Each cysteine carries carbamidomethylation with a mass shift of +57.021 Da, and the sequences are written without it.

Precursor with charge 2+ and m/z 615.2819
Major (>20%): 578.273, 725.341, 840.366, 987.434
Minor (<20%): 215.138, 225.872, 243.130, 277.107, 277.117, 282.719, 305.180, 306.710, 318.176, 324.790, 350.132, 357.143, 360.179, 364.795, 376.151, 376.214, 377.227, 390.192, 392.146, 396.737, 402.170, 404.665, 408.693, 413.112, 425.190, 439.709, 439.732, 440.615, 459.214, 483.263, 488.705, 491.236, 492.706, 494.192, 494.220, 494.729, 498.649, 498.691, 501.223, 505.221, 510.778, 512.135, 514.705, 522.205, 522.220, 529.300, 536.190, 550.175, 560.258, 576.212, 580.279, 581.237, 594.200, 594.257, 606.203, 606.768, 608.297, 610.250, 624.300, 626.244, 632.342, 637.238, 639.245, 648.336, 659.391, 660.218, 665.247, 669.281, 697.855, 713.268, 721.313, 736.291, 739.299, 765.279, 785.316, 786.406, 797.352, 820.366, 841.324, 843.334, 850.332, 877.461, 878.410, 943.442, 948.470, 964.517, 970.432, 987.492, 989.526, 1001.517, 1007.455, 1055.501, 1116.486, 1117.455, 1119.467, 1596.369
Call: LEFDFSDATGK
Conf.: firm, 99%
Other candidates: -
PTMs: none; Formula: C55H80N12O20; Share of listed intensity explained: 53%; Backbone bonds with an ion: 8 of 10; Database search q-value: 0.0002; From protein: TACC3 protein (TACC3, A6QL93); Organism: Bos taurus; Measured neutral mass: 1228.549 Da; Order not shown by the fragments: T9-K11
What each peak is:
y3: 305.18
y4: 376.21
y5: 491.24
y6: 578.27
y7: 725.34
y8: 840.37
y9: 987.43
y9^2+: 494.22
y10: 1116.49
b2: 243.13
b4: 505.22
y6-H2O: 560.26
b6-H2O: 721.31
a2: 215.14
p-NH3^2+: 606.77
internal EF: 277.12
internal DFS: 350.13

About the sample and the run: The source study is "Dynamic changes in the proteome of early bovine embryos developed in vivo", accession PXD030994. The sample was sourced from Bos taurus. The study follows proteome changes across preimplantation development of bovine embryos produced in vivo in superovulated, inseminated donor cows. Pools of embryos at successive stages (8-12 cell, morula, compact morula, blastocyst in these runs) were compared by label-free spectral counting, with pairwise comparisons between consecutive stages. The sample: strain: Holstein (donor dams); material: pooled embryos; setting: developed in vivo; time: 8-12 cell stage. The protease here was trypsin. Instrument of acquisition: timsTOF Pro.